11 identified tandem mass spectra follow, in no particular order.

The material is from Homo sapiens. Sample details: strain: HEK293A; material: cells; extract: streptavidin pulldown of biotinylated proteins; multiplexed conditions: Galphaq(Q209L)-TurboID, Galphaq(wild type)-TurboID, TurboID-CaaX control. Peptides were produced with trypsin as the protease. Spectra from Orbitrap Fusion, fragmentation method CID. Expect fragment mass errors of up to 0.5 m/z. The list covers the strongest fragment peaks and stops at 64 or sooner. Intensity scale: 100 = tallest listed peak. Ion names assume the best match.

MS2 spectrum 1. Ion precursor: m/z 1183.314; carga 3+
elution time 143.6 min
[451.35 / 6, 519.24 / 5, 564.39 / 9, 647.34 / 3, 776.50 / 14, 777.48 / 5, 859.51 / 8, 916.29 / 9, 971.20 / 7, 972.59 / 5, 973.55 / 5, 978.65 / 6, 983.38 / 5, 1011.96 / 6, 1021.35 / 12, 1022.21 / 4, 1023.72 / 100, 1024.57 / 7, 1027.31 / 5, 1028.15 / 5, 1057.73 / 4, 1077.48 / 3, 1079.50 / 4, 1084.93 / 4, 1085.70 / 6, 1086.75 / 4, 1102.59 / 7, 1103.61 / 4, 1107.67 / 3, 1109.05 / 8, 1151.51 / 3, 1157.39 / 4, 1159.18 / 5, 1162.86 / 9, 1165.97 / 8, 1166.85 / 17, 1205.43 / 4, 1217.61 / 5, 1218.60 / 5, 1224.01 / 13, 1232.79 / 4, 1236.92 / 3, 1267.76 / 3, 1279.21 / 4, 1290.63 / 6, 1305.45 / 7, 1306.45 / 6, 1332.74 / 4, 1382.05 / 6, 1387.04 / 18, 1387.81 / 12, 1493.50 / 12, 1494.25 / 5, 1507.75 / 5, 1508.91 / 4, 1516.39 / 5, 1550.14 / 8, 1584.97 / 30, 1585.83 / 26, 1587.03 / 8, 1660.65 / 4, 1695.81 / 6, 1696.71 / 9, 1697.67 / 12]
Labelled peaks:
ion	m/z
y1 +K[TMTpro]	451.35
y2 +L	564.39
y4 +PD	776.50
y6 +YY	1102.59
y7 +D	1217.61
y8 +D	1332.74
y11++ +K[TMTpro]IY	1021.35
b2 +[TMTpro]-VD	519.24
b3 +Q	647.34
b5 +VI	859.51
b6 +I	972.59
b7 +L	1085.70
b11	1507.75
b13++ +K[TMTpro]I	1027.31
b14++ +Y	1109.05
b16++ +DD	1224.01
b17++ +Y	1305.45
b18++ +Y	1387.04
y4 isotope	777.48
b7 isotope	1086.75
y6 isotope	1103.61
b11 isotope	1508.91
Top hit: [TMTpro]-VDQVIILYSGDK[TMTpro]IYDDYYPDLK[TMTpro] [99%]
Mods: a TMTpro tag on the N-terminus, a TMTpro tag on K12 and a TMTpro tag on K22
Elemental formula: C147[13C]21H258N28[15N]6O48
Explained intensity: 28%

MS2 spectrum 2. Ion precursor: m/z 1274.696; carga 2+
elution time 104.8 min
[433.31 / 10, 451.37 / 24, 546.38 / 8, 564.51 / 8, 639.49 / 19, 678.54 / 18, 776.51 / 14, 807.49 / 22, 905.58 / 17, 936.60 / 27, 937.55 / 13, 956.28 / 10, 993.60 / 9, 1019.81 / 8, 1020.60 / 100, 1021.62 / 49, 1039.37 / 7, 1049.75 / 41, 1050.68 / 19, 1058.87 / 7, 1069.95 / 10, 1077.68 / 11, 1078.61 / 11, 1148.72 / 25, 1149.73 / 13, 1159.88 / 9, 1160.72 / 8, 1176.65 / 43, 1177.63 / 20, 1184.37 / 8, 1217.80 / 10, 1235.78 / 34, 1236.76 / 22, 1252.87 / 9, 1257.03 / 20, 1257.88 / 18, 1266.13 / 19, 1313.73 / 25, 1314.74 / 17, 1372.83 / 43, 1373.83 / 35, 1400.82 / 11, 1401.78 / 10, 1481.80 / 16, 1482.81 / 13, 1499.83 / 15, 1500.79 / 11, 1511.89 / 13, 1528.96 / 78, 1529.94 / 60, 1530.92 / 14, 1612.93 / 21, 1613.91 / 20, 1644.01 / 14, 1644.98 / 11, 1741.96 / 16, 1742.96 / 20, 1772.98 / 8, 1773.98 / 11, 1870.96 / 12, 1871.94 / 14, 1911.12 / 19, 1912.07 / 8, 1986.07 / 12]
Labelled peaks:
ion	m/z
y1 +K[TMTpro]	451.37
y2 +I	564.51
y3 +N	678.54
y4 +E	807.49
y5 +E	936.60
y6 +I	1049.75
y7 +V	1148.72
y8 +S	1235.78
y9 +H	1372.83
y11 +GV	1528.96
y12 +D	1644.01
y13 +E	1772.98
y16++ +LTE	1058.87
b1 +[TMTpro]-Q	433.31
b2 +L	546.38
b4 +TE	776.51
b5 +E	905.58
b6 +D	1020.60
b7 +G	1077.68
b8 +V	1176.65
b9 +H	1313.73
b10 +S	1400.82
b11 +V	1499.83
b12 +I	1612.93
b13 +E	1741.96
b14 +E	1870.96
y8-H2O	1217.80
y11-NH3	1511.89
y15-NH3	1986.07
b11-H2O	1481.80
y5 isotope	937.55
b6 isotope	1021.62
y6 isotope	1050.68
y7 isotope	1149.73
b8 isotope	1177.63
y8 isotope	1236.76
b9 isotope	1314.74
y9 isotope	1373.83
b10 isotope	1401.78
b11 isotope	1500.79
y11 isotope	1529.94
b12 isotope	1613.91
y12 isotope	1644.98
b13 isotope	1742.96
b14 isotope	1871.94
Top hit: [TMTpro]-QLTEEDGVHSVIEENIK[TMTpro] [99%]
Mods: a TMTpro tag on the N-terminus and a TMTpro tag on K17
Elemental formula: C98[13C]14H184N24[15N]4O38
Explained intensity: 82%

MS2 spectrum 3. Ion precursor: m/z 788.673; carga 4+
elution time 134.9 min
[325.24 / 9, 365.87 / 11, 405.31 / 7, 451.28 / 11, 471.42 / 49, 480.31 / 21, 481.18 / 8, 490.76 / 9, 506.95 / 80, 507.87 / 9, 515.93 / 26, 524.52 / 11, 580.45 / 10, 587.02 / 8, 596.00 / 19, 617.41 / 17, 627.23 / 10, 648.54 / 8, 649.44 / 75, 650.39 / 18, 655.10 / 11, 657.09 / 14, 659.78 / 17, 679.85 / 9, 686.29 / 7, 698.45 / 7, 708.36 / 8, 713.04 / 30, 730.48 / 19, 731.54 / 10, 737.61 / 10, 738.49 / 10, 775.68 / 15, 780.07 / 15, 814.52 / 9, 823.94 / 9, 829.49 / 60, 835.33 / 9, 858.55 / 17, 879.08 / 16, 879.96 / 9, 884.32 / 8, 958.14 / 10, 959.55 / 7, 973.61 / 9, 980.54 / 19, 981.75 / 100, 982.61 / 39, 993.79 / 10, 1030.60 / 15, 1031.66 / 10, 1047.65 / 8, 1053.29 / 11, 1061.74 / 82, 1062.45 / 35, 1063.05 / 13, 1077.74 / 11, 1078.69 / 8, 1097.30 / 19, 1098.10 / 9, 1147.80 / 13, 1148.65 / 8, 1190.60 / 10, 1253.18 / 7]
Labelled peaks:
ion	m/z
y1 +K[TMTpro]	451.28
y3 +PT	649.44
y3++	325.24
y4++ +C[Carbamidomethyl]	405.31
y6 +GN	980.54
y6++	490.76
y10++	655.10
y11++ +S	698.45
y16++	981.75
y17++ +C[Carbamidomethyl]	1061.74
y18++ +A	1097.30
y19++ +T	1147.80
b3 +[TMTpro]-IQA	617.41
b4 +L	730.48
b5 +Q	858.55
b6 +T	959.55
b7 +A	1030.60
b8 +C[Carbamidomethyl]	1190.60
b13++	879.08
b15++ +SA	958.14
b16++ +A	993.79
b18-H2O++	1077.74
y3 isotope	650.39
b4 isotope	731.54
b7 isotope	1031.66
Top hit: [TMTpro]-IQALQTAC[Carbamidomethyl]PDLQLSAASVGNC[Carbamidomethyl]PTK[TMTpro] [99%]
Mods: a TMTpro tag on the N-terminus, carbamidomethylation on C8, carbamidomethylation on C21 and a TMTpro tag on K24
Elemental formula: C122[13C]14H229N33[15N]4O43S2
Explained intensity: 45%

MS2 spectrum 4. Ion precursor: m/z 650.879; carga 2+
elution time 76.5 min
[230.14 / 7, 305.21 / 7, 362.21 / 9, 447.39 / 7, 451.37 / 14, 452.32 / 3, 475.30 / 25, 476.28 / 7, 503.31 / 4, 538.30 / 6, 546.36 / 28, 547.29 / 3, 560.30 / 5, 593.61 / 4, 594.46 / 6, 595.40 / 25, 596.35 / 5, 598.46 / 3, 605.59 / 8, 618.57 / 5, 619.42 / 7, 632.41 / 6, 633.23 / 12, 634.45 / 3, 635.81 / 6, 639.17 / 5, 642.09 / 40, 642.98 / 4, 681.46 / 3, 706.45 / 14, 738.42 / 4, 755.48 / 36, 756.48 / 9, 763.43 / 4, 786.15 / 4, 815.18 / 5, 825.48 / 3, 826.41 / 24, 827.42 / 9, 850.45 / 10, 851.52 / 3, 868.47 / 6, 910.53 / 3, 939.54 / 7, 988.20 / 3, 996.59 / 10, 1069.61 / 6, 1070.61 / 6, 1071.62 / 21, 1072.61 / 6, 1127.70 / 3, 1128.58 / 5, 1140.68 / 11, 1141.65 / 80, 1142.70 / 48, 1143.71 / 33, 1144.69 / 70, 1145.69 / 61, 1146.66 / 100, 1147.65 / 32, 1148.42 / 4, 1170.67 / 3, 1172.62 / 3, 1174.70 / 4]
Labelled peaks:
ion	m/z
y1 +K[TMTpro]	451.37
y2 +S	538.30
y3 +G	595.40
y4 +C[Carbamidomethyl]	755.48
y5 +A	826.41
y6 +L	939.54
b1 +[TMTpro]-G	362.21
b2 +L	475.30
b3 +A	546.36
b4 +C[Carbamidomethyl]	706.45
b5 +G	763.43
b6 +S	850.45
y4-NH3	738.42
a2	447.39
precursor-H2O++	642.09
y1 isotope	452.32
b2 isotope	476.28
b3 isotope	547.29
y3 isotope	596.35
y4 isotope	756.48
y5 isotope	827.42
b6 isotope	851.52
Top hit: [TMTpro]-GLAC[Carbamidomethyl]GSK[TMTpro] [99%]
Mods: a TMTpro tag on the N-terminus, carbamidomethylation on C4 and a TMTpro tag on K7
Elemental formula: C43[13C]14H99N11[15N]4O16S
Explained intensity: 32%

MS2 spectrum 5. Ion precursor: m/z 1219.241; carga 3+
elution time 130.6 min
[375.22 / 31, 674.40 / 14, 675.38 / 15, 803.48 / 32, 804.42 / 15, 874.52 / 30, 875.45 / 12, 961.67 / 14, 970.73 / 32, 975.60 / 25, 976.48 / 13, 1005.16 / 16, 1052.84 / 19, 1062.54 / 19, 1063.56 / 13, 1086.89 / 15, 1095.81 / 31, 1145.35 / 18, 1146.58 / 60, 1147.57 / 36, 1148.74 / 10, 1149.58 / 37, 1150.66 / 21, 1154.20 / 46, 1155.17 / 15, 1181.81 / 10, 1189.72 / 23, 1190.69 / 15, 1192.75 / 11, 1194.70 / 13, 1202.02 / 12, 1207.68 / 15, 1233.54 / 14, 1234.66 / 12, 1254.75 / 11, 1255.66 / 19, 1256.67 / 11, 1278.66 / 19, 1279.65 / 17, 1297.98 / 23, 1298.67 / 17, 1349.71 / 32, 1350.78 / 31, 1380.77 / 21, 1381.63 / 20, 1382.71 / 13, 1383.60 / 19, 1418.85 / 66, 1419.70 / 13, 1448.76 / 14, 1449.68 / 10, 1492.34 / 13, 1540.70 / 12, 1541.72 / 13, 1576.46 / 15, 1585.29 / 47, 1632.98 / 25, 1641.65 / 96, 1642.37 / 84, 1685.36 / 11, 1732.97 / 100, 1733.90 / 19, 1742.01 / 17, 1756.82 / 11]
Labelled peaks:
ion	m/z
y3 +SIR	375.22
y6 +DAL	674.40
y7 +E	803.48
y8 +A	874.52
y9 +T	975.60
y10 +S	1062.54
y11 +S	1149.58
y12 +E	1278.66
y13 +A	1349.71
y14 +V	1448.76
y23++	1255.66
b4	675.38
b8	1146.58
b9 +S	1233.54
b10 +F	1380.77
b11 +C[Carbamidomethyl]	1540.70
b18++	1154.20
b19++ +A	1189.72
b21++ +ES	1297.98
b28++	1641.65
b15-H2O++	970.73
b17-H2O++	1095.81
y8 isotope	875.45
y9 isotope	976.48
y10 isotope	1063.56
b8 isotope	1147.57
y11 isotope	1150.66
b9 isotope	1234.66
y12 isotope	1279.65
y13 isotope	1350.78
b10 isotope	1381.63
y14 isotope	1449.68
b11 isotope	1541.72
Top hit: [TMTpro]-TGPDEDNISFC[Carbamidomethyl]SQTTSYVAESSTAEDALSIR [99%]
Mods: a TMTpro tag on the N-terminus and carbamidomethylation on C11
Elemental formula: C146[13C]7H240N38[15N]2O61S
Explained intensity: 55%

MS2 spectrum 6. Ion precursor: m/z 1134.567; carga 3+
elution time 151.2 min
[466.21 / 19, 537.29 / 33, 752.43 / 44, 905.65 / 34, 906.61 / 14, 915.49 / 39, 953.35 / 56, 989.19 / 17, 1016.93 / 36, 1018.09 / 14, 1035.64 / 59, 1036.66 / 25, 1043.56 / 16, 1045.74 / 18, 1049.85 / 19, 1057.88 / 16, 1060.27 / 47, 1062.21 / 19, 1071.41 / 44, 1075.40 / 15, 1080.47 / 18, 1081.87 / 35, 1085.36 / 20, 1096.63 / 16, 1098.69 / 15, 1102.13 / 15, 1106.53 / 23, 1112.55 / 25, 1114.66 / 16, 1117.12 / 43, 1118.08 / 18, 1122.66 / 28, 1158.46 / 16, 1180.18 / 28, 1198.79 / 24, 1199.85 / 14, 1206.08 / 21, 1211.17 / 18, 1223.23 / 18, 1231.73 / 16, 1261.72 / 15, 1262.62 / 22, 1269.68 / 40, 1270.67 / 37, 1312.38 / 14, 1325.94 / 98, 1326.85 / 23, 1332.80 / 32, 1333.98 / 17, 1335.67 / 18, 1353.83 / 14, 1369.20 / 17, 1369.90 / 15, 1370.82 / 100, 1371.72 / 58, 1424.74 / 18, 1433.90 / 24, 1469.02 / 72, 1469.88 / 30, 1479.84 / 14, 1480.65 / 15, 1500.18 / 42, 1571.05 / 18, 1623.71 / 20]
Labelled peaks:
ion	m/z
y4	466.21
y5 +A	537.29
y7 +SQ	752.43
y8 +Y	915.49
y9 +Q	1043.56
y11 +MS	1261.72
y12 +A	1332.80
y13 +F	1479.84
y18++	1016.93
b8	1198.79
b9 +A	1269.68
b10 +T	1370.82
b14++	905.65
b17++ +LFA	1071.41
b19++ +MS	1180.18
b21++ +QY	1325.94
b22++ +S	1369.20
b24++ +QA	1469.02
b26++ +GF	1571.05
y10-H2O	1112.55
b15-H2O++	953.35
b17-H2O++	1062.21
b7 or b16++	1035.64
b8 isotope	1199.85
b9 isotope	1270.67
y12 isotope	1333.98
b10 isotope	1371.72
y13 isotope	1480.65
Top hit: [TMTpro]-AGTC[Carbamidomethyl]VLEYATPLQTLFAMSQYSQAGFSR [90%]
Mods: a TMTpro tag on the N-terminus and carbamidomethylation on C4
Elemental formula: C145[13C]7H234N36[15N]2O46S2
Explained intensity: 57%

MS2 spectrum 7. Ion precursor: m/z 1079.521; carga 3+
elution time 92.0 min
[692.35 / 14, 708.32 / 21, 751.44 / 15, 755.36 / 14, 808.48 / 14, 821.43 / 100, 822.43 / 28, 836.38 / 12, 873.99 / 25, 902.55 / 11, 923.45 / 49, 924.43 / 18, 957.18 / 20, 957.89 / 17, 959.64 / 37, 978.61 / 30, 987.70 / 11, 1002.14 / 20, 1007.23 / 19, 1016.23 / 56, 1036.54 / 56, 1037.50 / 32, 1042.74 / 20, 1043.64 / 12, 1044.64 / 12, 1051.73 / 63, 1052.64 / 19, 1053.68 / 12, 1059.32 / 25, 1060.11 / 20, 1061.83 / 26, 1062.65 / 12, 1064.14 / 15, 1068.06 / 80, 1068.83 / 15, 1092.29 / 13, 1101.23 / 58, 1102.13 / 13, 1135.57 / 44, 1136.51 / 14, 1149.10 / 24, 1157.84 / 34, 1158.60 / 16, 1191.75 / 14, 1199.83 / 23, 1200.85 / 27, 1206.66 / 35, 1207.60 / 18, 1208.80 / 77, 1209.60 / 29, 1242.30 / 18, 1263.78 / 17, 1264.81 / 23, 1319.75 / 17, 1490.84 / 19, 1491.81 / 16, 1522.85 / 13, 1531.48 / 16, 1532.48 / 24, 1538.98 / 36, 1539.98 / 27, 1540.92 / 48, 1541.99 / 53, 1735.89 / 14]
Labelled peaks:
ion	m/z
y7	708.32
y8 +Q	836.38
y9 +S	923.45
y10 +L	1036.54
y11 +V	1135.57
y12 +A	1206.66
y13 +L	1319.75
y15 +GN	1490.84
y17 +NM	1735.89
y19++ +HT	987.70
y24++	1208.80
b5	692.35
b6 +E	821.43
b13++	751.44
b14++ +N	808.48
b15++ +M	873.99
b16++ +G	902.55
b17++ +N	959.64
b18++ +L	1016.23
b19++ +A	1051.73
b20++ +V	1101.23
b21++ +L	1157.84
y19-H2O++	978.61
b18-H2O++	1007.23
b19-H2O++	1042.74
b20-H2O++	1092.29
b29-H2O++	1522.85
y20++ or b9-H2O	1044.64
b6 isotope	822.43
y9 isotope	924.43
y10 isotope	1037.50
y11 isotope	1136.51
y12 isotope	1207.60
y15 isotope	1491.81
Top hit: [TMTpro]-GATSAEPGSSNHTNMGNLAVLSQGNTSSSR [99%]
Mods: a TMTpro tag on the N-terminus
Elemental formula: C123[13C]7H215N41[15N]2O51S
Explained intensity: 59%

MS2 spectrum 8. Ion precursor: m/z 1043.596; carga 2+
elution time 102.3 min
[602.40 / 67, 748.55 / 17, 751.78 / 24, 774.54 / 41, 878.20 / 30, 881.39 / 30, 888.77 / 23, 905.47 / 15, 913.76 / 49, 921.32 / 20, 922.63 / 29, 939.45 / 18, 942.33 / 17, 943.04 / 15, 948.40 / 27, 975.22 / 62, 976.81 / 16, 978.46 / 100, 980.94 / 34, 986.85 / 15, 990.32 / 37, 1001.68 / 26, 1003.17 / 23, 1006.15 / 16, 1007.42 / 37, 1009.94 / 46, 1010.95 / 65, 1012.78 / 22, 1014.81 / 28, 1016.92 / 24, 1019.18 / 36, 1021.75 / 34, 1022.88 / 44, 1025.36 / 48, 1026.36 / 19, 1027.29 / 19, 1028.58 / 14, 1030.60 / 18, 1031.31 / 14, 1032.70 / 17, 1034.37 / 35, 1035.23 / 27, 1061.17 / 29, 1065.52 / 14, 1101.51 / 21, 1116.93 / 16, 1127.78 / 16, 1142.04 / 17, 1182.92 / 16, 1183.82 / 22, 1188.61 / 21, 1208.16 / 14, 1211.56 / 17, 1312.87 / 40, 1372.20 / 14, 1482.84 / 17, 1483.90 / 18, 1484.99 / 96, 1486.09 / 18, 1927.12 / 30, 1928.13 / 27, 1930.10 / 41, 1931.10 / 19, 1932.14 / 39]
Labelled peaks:
ion	m/z
y5	602.40
y7 +GD	774.54
y10 +K[TMTpro]FE	1482.84
b5	1183.82
b6 +E	1312.87
b8 +GD	1484.99
y9-H2O	1032.70
precursor-H2O++	1034.37
y10 isotope	1483.90
b8 isotope	1486.09
Top hit: [TMTpro]-AEVK[TMTpro]FEGDTLVNR [90%]
Mods: a TMTpro tag on the N-terminus and a TMTpro tag on K4
Elemental formula: C80[13C]14H154N20[15N]4O28
Explained intensity: 20%

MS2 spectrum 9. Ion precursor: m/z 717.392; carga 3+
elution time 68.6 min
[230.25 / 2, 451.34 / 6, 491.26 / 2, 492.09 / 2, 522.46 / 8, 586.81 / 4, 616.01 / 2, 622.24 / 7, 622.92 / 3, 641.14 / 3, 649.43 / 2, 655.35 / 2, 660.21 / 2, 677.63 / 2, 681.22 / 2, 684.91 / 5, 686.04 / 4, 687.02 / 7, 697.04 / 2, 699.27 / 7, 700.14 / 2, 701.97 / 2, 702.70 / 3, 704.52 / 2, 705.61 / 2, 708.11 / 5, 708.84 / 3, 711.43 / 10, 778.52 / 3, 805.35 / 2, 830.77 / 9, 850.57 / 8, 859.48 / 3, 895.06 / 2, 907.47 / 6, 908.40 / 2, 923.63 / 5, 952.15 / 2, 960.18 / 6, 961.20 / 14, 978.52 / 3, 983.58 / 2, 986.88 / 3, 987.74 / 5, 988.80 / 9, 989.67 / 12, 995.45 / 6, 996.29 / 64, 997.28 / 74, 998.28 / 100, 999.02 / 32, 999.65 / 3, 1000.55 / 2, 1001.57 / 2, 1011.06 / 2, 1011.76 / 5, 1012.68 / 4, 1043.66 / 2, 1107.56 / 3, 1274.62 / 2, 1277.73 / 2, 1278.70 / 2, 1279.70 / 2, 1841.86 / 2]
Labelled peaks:
ion	m/z
y1 +K[TMTpro]	451.34
y3 +C[Carbamidomethyl]K[TMTpro]	1043.66
y3++	522.46
y4++ +E	586.81
y5++ +A	622.24
y6++ +E	687.02
y9++ +GTE	830.77
b2 +[TMTpro]-GE	491.26
b4 +GT	649.43
b5 +E	778.52
b6 +E	907.47
b7 +A	978.52
b8 +E	1107.56
b10++ +C[Carbamidomethyl]K[TMTpro]	850.57
precursor-H2O+++	711.43
b6 isotope	908.40
Top hit: [TMTpro]-GEGTEEAEC[Carbamidomethyl]K[TMTpro]K[TMTpro] [90%]
Mods: a TMTpro tag on the N-terminus, carbamidomethylation on C9, a TMTpro tag on K10 and a TMTpro tag on K11
Elemental formula: C72[13C]21H155N17[15N]6O31S
Explained intensity: 16%

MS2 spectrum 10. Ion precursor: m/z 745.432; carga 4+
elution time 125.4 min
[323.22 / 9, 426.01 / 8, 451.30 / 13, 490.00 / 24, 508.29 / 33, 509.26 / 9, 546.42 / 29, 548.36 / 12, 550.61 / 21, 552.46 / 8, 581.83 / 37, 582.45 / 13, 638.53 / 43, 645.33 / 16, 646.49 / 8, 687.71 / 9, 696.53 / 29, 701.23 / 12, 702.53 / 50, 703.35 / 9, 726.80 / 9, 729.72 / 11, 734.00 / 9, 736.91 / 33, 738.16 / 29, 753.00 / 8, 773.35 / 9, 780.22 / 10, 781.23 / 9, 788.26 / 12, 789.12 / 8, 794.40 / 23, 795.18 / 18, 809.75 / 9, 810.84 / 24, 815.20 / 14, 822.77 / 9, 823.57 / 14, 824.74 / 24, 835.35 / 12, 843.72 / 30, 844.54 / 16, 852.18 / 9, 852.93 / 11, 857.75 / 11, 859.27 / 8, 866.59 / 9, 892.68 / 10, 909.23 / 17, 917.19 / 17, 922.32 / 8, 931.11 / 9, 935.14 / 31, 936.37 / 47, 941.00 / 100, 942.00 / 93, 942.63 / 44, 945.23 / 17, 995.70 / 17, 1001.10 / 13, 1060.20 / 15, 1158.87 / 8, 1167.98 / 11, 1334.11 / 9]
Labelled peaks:
ion	m/z
y1 +K[TMTpro]	451.30
y2 +G	508.29
y3 +H	645.33
y3++	323.22
y10++	696.53
y11++ +L	753.00
y12++ +A	788.26
y14++ +LQ	909.23
y16++ +LA	1001.10
b2++ +[TMTpro]-K[TMTpro]L	426.01
b3++ +Q	490.00
b4++ +L	546.42
b5++ +A	581.83
b6++ +L	638.53
b7++ +Q	702.53
b8++ +A	738.16
b9++ +L	794.40
b11++ +GS	866.59
b12++ +E	931.11
b13++ +E	995.70
b14++ +E	1060.20
b16++ +TN	1167.98
b17+++ +H	824.74
b11-H2O++	857.75
b16-H2O++	1158.87
y2 isotope	509.26
y3 isotope	646.49
Top hit: [TMTpro]-K[TMTpro]LQLALQALGSEEETNHGK[TMTpro] [99%]
Mods: a TMTpro tag on the N-terminus, a TMTpro tag on K1 and a TMTpro tag on K19
Elemental formula: C112[13C]21H223N29[15N]6O40
Explained intensity: 41%

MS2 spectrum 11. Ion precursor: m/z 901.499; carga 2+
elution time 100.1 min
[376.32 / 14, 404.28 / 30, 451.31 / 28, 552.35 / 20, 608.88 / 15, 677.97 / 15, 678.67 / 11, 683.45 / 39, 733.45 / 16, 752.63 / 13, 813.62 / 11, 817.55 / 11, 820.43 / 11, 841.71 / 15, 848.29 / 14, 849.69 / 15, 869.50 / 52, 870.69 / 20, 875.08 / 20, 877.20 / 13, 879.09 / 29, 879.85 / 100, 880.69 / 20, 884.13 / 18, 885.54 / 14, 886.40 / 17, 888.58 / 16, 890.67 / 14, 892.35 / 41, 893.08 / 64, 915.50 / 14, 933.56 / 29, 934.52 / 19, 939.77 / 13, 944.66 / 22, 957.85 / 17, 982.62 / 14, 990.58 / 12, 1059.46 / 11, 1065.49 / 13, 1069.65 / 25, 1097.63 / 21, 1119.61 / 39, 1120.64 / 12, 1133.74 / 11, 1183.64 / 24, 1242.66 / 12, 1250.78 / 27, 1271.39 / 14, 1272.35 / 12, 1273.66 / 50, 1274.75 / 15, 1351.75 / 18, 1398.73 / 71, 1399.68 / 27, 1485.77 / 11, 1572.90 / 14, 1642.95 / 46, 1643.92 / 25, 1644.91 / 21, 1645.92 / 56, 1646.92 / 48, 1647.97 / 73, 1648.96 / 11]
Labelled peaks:
ion	m/z
y1 +K[TMTpro]	451.31
y2 +T	552.35
y3 +M	683.45
y5 +GE	869.50
y6 +L	982.62
y7 +S	1069.65
y8 +N	1183.64
y10 +SQ	1398.73
b1 +[TMTpro]-V	404.28
b4 +SQN	733.45
b5 +S	820.43
b6 +L	933.56
b7 +G	990.58
b8 +E	1119.61
b9 +M	1250.78
b10 +T	1351.75
b6-H2O	915.50
a1	376.32
precursor-H2O++	892.35
y5 isotope	870.69
b6 isotope	934.52
b8 isotope	1120.64
y10 isotope	1399.68
Top hit: [TMTpro]-VSQNSLGEMTK[TMTpro] [99%]
Mods: a TMTpro tag on the N-terminus and a TMTpro tag on K11
Elemental formula: C64[13C]14H134N16[15N]4O25S
Explained intensity: 39%